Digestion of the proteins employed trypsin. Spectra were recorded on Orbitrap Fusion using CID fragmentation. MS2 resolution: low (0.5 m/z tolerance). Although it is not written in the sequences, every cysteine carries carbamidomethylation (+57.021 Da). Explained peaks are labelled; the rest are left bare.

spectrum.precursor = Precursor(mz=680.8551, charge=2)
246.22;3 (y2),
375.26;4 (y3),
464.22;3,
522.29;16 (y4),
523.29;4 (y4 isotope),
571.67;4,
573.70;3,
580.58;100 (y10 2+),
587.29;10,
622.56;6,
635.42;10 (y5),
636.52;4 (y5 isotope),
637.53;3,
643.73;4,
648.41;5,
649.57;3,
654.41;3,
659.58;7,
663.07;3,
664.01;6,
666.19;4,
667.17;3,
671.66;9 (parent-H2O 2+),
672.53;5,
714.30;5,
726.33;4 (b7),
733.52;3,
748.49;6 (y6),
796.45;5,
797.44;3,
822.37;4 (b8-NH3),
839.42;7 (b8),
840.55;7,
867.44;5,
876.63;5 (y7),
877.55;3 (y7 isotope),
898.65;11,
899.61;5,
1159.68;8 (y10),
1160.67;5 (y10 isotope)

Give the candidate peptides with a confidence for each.
SNPDAQLIFEAR
ID confidence: near certain
Not ruled out: none

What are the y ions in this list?
y2, y3, y4, y5, y6, y7 and y10.

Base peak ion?
m/z 580.58 corresponds to y10 2+, i.e. the last 10 residues (PDAQLIFEAR), charge 2+.